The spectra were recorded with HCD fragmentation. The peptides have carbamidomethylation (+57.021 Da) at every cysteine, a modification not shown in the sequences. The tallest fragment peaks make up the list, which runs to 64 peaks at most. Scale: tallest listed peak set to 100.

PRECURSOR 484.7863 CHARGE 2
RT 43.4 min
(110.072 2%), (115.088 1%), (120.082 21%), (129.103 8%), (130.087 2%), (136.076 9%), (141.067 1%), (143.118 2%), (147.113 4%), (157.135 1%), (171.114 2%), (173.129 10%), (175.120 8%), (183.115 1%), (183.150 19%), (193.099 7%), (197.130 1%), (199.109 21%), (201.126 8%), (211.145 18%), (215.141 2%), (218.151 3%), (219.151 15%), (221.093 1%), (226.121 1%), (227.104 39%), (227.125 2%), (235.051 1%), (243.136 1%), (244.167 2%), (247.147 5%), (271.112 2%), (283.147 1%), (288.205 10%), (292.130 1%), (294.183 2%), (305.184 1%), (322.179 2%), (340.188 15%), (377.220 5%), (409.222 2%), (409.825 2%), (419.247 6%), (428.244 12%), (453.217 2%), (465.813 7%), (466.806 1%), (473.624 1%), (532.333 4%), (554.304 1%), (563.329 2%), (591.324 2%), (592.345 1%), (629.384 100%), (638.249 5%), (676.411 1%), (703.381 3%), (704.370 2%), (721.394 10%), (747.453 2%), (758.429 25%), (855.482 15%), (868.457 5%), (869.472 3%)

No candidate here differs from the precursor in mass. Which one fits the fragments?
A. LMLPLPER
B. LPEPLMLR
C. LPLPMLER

Candidate B, LPEPLMLR.

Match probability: 99%
Annotation:
y1: 175.12
y2: 288.21
y3: 419.25
y4: 532.33
y5: 629.38
y6: 758.43
y7: 855.48
y7++: 428.24
b2: 211.15
b3: 340.19
b3-H2O: 322.18
a2: 183.15
internal-PE-CO: 199.11
internal-PE: 227.10